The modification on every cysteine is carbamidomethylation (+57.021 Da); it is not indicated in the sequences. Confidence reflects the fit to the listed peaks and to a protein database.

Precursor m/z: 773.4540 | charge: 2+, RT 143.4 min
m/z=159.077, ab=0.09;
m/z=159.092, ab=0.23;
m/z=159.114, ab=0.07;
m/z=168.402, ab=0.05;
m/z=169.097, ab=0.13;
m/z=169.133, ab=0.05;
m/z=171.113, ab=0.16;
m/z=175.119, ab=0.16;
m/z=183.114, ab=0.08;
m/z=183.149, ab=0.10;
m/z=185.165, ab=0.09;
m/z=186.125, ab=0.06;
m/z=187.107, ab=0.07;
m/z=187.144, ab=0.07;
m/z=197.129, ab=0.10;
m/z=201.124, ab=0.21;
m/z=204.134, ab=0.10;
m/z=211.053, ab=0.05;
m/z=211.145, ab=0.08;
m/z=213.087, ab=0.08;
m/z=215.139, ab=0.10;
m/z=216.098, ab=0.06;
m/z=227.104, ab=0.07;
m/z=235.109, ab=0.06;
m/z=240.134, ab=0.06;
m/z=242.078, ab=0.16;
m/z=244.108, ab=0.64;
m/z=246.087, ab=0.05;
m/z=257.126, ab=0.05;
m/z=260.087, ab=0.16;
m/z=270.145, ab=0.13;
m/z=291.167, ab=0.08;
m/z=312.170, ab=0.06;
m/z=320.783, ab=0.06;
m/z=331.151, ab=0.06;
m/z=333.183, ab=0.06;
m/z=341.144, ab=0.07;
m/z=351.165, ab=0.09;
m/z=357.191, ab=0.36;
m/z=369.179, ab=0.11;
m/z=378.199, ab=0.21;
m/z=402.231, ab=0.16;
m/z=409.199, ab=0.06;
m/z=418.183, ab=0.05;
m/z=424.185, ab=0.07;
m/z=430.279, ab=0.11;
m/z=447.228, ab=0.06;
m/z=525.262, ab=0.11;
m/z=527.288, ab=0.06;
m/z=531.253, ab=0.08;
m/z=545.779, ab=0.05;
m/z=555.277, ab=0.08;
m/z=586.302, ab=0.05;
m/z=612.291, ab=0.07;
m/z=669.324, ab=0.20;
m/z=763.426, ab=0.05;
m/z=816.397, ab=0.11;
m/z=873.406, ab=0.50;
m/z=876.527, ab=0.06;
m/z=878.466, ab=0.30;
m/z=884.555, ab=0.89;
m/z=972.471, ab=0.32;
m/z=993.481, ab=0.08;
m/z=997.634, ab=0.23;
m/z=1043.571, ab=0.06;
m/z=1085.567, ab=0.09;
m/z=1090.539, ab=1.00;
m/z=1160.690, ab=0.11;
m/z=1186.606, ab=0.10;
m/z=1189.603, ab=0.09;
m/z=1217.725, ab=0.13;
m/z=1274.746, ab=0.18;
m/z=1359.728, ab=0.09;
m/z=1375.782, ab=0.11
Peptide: GITGGYLPLSLVLSR [confident, 99%]
Modifications: none
Theoretical neutral mass: 1544.8926 Da
Error: +0.5 ppm
Intensity explained: 20%
Backbone bonds with an ion: 7 of 14
Protein: Adenosylmethionine-8-amino-7-oxononanoate aminotransferase (bioA, Q1LS76)
Protein positions: 323-337
Protein's organism: Cupriavidus metallidurans
Observed mass: 1544.893 Da
Labelled peaks: y1 175.12, y8 884.56, y9 997.63, y10 1160.69, y11 1217.73, y12 1274.75, y13 1375.78, b2 171.11, b6-H2O 531.25

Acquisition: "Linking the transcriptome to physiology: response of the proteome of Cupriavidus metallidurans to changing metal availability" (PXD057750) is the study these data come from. The sample originates from Cupriavidus metallidurans CH34. The sample: medium: Tris-buffered mineral salt medium with sodium gluconate. Cleavage enzyme: trypsin. The instrument in this experiment was Orbitrap Exploris 480; ions were fragmented by HCD.